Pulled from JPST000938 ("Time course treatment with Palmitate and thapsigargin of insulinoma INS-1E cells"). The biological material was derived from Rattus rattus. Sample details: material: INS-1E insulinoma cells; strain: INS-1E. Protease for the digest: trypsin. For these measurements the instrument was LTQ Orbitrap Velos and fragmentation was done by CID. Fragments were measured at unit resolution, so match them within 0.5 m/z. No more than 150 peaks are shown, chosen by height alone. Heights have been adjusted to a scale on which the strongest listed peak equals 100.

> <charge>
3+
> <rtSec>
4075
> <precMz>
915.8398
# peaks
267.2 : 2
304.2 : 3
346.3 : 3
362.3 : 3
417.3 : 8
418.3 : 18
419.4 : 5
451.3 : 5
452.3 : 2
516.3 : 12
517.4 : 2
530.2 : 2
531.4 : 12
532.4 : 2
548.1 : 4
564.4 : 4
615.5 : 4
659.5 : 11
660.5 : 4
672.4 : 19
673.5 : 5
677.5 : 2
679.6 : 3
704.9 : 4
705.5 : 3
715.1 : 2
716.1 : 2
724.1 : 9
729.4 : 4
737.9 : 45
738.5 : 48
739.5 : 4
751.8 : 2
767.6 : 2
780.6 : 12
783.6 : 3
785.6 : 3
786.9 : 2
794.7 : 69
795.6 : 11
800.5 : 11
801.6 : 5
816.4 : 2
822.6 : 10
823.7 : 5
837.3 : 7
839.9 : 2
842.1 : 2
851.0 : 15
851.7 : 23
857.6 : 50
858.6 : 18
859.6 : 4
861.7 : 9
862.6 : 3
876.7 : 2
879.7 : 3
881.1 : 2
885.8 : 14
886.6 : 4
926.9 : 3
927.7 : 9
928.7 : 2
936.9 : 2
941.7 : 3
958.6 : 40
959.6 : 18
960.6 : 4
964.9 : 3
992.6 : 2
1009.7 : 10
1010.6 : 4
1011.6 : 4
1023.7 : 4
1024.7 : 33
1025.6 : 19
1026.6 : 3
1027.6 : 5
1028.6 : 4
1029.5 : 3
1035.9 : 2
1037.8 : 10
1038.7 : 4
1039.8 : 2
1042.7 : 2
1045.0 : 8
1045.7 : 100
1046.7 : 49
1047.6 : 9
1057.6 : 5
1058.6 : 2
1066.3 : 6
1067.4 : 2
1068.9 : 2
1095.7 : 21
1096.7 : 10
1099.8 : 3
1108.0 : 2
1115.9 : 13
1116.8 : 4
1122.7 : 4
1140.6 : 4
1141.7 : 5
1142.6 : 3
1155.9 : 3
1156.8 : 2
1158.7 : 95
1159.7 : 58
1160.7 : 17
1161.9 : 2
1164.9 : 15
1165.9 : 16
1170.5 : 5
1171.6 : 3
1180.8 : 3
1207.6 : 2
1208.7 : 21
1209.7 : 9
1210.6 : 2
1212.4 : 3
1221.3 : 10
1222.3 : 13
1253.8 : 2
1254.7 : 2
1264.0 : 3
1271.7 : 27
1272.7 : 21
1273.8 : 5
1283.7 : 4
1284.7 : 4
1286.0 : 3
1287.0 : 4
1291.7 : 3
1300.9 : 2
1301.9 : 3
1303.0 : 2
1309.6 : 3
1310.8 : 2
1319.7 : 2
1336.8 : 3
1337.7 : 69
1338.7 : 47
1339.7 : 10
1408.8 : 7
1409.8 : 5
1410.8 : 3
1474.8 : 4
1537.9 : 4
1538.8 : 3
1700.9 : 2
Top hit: [+304.2054]-LLQYSDALEHLLSTGQGVVLER (firm, 99%)
Elemental formula: C115[13C]7H201N32[15N]O38
Share of listed intensity explained: 69%
Bonds covered: 19 of 21
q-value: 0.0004
Identified fragments: 304.2: y2; 417.3: y3; 418.3: b1; 419.4: b1 M+1; 516.3: y4; 517.4: y4 M+1; 531.4: b2; 532.4: b2 M+1; 615.5: y5; 659.5: b3; 660.5: b3 M+1; 672.4: y6; 673.5: y6 M+1; 737.9: b10++; 794.7: b11++; 800.5: y7; 801.6: y7 M+1; 822.6: b4; 823.7: b4 M+1; 851.0: b12++; 857.6: y8; 858.6: y8 M+1; 861.7: y16++; 885.8: b13-H2O++; 958.6: y9; 959.6: y9 M+1; 1024.7: b6; 1025.6: b6 M+1; 1027.6: y10-H2O; 1037.8: b16++; 1045.7: y10; 1046.7: y10 M+1; 1095.7: b7; 1096.7: b7 M+1; 1115.9: b18++; 1158.7: y11; 1159.7: y11 M+1; 1164.9: y21++; 1208.7: b8; 1209.7: b8 M+1; 1271.7: y12; 1272.7: y12 M+1; 1319.7: b9-H2O; 1337.7: b9; 1338.7: b9 M+1; 1408.8: y13; 1409.8: y13 M+1; 1474.8: b10; 1537.9: y14; 1538.8: y14 M+1